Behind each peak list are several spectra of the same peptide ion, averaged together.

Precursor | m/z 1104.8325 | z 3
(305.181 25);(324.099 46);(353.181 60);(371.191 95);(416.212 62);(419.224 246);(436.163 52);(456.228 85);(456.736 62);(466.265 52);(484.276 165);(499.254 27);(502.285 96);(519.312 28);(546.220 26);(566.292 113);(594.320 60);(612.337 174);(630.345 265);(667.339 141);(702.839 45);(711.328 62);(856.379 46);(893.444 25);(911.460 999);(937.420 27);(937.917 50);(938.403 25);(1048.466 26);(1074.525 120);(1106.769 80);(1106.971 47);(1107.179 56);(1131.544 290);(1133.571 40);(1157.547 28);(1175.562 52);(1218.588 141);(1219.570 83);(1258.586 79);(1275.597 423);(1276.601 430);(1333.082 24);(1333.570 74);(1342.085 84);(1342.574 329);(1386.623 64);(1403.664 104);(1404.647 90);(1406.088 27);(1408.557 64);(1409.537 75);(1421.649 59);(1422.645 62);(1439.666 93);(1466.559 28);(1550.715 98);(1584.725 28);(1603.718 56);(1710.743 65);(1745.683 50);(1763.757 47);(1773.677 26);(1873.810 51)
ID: TISSLQPDDFATYYC[Carbamidomethyl]FQGSGYPFTFGGGTK (prob. 99%)
PTMs: carbamidomethylation on C15
Theoretical neutral mass: 3311.4757 Da
Intensity explained: 79%
Stretches of unproven order: T1-L5, P7-A11, P22-F23, G28-K30
Matched peaks:
* 305.18 = y3
* 419.22 = y5
* 566.29 = y6
* 667.34 = y7
* 911.46 = y9
* 456.23 = y9++
* 1074.53 = y10
* 1131.54 = y11
* 1218.59 = y12
* 1275.60 = y13
* 1403.66 = y14
* 1550.72 = y15
* 1710.74 = y16
* 1873.81 = y17
* 937.42 = y17++
* 1342.09 = y24++
* 1406.09 = y25++
* 502.29 = b5
* 630.35 = b6
* 1175.56 = b11
* 1276.60 = b12
* 1439.67 = b13
* 893.44 = y9-H2O
* 1386.62 = y14-NH3
* 1333.08 = y24-H2O++
* 1333.57 = y24-NH3++
* 371.19 = b4-H2O
* 484.28 = b5-H2O
* 612.34 = b6-H2O
* 1157.55 = b11-H2O
* 1258.59 = b12-H2O
* 1421.65 = b13-H2O
* 1422.65 = b13-NH3
* 1584.73 = b14-H2O
* 324.10 = internal YC[Carbamidomethyl]
* 416.21 = internal SSLQ
* 436.16 = internal C[Carbamidomethyl]FQ
* 546.22 = internal PDDFA
* 456.74 = y9++ iso1
* 937.92 = y17++ iso1
* 938.40 = y17++ iso2
* 1404.65 = y14 iso1

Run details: These are HCD spectra.